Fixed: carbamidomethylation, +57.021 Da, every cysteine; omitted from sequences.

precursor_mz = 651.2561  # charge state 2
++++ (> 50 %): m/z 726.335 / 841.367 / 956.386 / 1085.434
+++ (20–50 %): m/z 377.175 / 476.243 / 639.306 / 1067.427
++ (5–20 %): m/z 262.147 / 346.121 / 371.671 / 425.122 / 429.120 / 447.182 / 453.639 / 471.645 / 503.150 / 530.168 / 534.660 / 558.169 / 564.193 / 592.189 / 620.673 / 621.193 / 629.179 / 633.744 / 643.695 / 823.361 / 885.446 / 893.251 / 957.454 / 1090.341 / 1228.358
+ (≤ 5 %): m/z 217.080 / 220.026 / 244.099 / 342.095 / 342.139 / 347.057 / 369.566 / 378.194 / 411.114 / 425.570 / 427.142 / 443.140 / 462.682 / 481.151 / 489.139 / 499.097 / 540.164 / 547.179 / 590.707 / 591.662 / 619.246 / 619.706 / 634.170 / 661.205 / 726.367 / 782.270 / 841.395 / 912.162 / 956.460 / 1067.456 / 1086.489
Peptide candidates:
  SEEDDSYVDSR, probability 0.99
Chemical formula: C51H76N14O26; Theoretical neutral mass: 1300.5055 Da; Error: -6.0 ppm; Explained intensity: 66%; Precursor neutral mass: 1300.498 Da
Peak labels: b2 (217.08), y2 (262.15), b3 (346.12), y3 (377.18), b4-H2O (443.14), y4 (476.24), DDSY internal (481.15), EEDD internal (489.14), b5-H2O (558.17), y5 (639.31), y6 (726.34), y7 (841.37), y8 (956.39), y9-H2O (1067.43), y9 (1085.43)

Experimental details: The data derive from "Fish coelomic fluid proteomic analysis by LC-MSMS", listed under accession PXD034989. Protease for the digest: trypsin. Acquisition was done on timsTOF Pro.